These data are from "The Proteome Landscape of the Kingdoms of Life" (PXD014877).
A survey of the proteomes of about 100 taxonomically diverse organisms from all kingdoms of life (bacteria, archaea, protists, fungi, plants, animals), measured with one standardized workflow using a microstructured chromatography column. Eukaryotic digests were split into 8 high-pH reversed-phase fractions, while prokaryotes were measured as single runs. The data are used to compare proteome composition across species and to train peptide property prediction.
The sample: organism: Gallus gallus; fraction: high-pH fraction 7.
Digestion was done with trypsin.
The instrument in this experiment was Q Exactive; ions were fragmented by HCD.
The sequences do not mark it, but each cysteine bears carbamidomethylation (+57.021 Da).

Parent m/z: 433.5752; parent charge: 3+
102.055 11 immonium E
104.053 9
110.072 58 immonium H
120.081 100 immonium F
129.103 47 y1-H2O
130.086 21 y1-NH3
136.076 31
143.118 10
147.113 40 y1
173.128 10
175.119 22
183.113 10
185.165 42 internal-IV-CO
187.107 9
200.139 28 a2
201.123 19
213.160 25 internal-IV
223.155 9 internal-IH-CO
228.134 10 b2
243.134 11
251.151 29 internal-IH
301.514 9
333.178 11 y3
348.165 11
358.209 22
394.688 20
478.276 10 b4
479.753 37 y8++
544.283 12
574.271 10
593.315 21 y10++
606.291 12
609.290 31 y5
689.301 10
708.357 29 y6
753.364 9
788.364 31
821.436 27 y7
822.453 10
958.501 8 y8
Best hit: LNIHIVFEGEK
Reliability: 99%
Modifications: none
Theoretical neutral mass: 1297.7030 Da
Error: +0.6 ppm
Share of listed intensity explained: 67%
Cleavages seen: 8 of 10
Protein's organism: Gallus gallus
Measured neutral mass: 1297.704 Da
Peptide ends: one end was not made by the enzyme